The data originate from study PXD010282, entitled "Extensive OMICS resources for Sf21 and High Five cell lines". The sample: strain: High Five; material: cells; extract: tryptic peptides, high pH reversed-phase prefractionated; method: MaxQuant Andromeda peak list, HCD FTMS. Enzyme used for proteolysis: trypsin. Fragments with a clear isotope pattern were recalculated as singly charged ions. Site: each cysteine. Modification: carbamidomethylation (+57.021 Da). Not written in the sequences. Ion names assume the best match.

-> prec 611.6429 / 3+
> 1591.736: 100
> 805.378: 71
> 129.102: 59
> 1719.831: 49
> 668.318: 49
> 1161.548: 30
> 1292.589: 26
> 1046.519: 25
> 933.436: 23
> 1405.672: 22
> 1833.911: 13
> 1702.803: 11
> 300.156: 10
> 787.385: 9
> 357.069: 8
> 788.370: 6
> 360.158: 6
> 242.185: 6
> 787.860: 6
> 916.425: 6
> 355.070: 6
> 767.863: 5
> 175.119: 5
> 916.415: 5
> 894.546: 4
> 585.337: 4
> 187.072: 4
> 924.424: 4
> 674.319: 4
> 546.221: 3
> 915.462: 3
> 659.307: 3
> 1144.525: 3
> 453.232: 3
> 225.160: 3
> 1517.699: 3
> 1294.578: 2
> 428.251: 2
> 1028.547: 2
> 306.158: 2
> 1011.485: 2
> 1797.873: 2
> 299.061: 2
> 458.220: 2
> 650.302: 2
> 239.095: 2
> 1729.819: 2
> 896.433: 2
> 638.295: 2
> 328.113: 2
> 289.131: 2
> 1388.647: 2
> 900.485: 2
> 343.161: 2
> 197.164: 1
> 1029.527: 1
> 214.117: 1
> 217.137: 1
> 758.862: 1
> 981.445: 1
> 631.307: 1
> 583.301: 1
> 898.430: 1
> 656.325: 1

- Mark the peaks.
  {"175.119": "y1", "306.158": "y2", "453.232": "y3", "668.318": "y6", "805.378": "y7", "933.436": "y8", "1046.519": "y9", "1161.548": "y10", "1292.589": "y11", "1405.672": "y12", "767.863": "y13(2+)", "1591.736": "y14", "1719.831": "y15", "242.185": "b2", "428.251": "b4", "900.485": "b8", "1028.547": "b9", "583.301": "b10(2+)", "289.131": "y2-17", "650.302": "y6-18", "916.415": "y8-17", "458.220": "y8-18(2+)", "1144.525": "y10-17", "1388.647": "y12-17", "1517.699": "y13-17", "758.862": "y13-18(2+)", "787.860": "y14-17(2+)", "1702.803": "y15-17", "225.160": "b2-17", "187.072": "internal GE", "300.156": "internal GEL", "360.158": "internal LMD"}

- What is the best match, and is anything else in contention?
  {"LKGELMDLQHGSAFMR": 0.99}

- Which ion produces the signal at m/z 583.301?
  m/z 583.301 corresponds to b10(2+), i.e. the first 10 residues (LKGELMDLQH), charge 2+.

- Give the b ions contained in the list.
  b2, b4, b8, b9 and b10.

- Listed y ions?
  y1, y2, y3, y6, y7, y8, y9, y10, y11, y12, y13, y14 and y15.